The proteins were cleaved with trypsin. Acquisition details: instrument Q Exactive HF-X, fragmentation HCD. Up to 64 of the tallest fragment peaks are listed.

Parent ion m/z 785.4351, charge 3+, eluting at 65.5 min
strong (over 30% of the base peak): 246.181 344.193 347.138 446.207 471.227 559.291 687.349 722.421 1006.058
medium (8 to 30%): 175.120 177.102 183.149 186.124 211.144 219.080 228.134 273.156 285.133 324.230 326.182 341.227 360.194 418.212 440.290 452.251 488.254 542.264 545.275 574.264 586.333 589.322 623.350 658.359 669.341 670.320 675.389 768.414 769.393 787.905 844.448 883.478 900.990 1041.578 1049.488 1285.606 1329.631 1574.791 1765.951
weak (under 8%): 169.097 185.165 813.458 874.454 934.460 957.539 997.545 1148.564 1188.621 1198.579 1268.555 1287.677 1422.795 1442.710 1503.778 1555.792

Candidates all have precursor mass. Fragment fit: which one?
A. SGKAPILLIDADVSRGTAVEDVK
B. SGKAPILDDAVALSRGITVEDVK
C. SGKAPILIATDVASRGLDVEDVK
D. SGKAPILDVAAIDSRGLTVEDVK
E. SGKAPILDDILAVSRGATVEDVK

Option C, SGKAPILIATDVASRGLDVEDVK.

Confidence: secure
Fragment annotation: {"246.181": "y2", "589.322": "y5", "874.454": "y8", "559.291": "y10++", "1188.621": "y11", "1287.677": "y12", "1503.778": "y14", "1574.791": "y15", "787.905": "y15++", "844.448": "y16++", "900.990": "y17++", "957.539": "y18++", "1006.058": "y19++", "1041.578": "y20++", "273.156": "b3", "344.193": "b4", "1765.951": "b18", "883.478": "b18++", "997.545": "b20++", "326.182": "b4-H2O", "324.230": "internal-PIL"}